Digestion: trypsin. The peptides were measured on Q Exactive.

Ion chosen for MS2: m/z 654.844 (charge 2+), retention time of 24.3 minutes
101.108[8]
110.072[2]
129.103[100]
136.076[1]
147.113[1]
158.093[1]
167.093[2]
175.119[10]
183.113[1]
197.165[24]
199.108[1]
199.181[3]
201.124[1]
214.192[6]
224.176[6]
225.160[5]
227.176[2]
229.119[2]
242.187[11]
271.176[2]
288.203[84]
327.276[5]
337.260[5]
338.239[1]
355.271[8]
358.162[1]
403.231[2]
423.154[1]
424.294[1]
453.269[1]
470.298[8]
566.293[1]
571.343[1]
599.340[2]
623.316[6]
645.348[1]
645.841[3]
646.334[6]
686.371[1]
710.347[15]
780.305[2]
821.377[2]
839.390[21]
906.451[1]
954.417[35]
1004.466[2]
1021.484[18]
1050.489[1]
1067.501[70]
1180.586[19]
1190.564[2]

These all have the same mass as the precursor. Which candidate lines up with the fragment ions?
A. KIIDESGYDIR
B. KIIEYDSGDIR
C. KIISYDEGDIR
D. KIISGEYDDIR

Candidate A: KIIDESGYDIR.

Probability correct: 0.99
Ion assignments:
- a1, 101.11
- immonium Y, 136.08
- y1-17, 158.09
- y1, 175.12
- internal-II-28, 199.18
- internal-ID-28, 201.12
- a2, 214.19
- b2-18, 224.18
- b2-17, 225.16
- internal-II, 227.18
- internal-ID, 229.12
- b2, 242.19
- y2-17, 271.18
- y2, 288.20
- a3, 327.28
- b3-18, 337.26
- b3, 355.27
- internal-IDE, 358.16
- y3, 403.23
- internal-SGYD, 423.15
- b4-17, 453.27
- b4, 470.30
- y4, 566.29
- a5, 571.34
- b5, 599.34
- y5, 623.32
- precursor-18^2, 645.84
- precursor-17^2, 646.33
- b6, 686.37
- y6, 710.35
- y7-18, 821.38
- y7, 839.39
- b8, 906.45
- y8, 954.42
- b9-17, 1004.47
- b9, 1021.48
- y9, 1067.50
- y10, 1180.59